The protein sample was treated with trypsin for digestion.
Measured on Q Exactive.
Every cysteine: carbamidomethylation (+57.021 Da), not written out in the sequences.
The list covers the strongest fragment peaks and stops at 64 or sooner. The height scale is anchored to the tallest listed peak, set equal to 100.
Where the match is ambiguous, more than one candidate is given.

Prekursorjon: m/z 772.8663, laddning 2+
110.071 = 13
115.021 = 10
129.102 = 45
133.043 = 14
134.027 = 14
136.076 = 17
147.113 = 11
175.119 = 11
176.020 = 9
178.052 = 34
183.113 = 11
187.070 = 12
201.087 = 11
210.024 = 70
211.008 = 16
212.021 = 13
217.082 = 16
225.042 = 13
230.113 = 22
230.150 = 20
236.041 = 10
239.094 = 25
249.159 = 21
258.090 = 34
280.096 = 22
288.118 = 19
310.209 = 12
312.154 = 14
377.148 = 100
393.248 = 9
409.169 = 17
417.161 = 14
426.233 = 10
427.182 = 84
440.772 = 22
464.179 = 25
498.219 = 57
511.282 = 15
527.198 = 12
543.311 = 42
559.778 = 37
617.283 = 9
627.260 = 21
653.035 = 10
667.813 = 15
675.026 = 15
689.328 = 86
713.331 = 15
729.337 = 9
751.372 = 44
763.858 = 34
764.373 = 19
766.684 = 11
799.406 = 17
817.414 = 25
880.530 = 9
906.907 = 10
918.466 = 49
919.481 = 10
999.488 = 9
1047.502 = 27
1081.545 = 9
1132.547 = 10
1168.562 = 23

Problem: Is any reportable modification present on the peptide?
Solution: Yes, the following: cyclisation to pyroglutamate on the N-terminus.

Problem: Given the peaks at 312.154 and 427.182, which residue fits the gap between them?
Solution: The gap is 115.028, which matches aspartate (D), residue mass 115.027.

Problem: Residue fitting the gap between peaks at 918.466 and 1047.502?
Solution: The step is 129.036; glutamate (E) has residue mass 129.043 and matches it.

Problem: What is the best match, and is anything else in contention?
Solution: [-17.0265]-QVTDAETKPKSPCT, secure, 99%

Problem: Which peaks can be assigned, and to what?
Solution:
* 280.096 = y2
* 377.148 = y3
* 464.179 = y4
* 689.328 = y6
* 817.414 = y7
* 918.466 = y8
* 1047.502 = y9
* 559.778 = y10++
* 617.283 = y11++
* 667.813 = y12++
* 312.154 = b3
* 427.182 = b4
* 498.219 = b5
* 627.260 = b6
* 1081.545 = b10
* 1168.562 = b11
* 713.331 = b13++
* 799.406 = y7-H2O
* 409.169 = b4-H2O
* 183.113 = a2
* 763.858 = precursor-H2O++
* 187.070 = int DA
* 201.087 = int AE
* 217.082 = int TD
* 230.150 = int TK
* 258.090 = int PC
* 288.118 = int TDA
* 417.161 = int TDAE
* 133.043 = Imm-C(cam)

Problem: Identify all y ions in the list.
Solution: y2, y3, y4, y6, y7, y8, y9, y10, y11 and y12.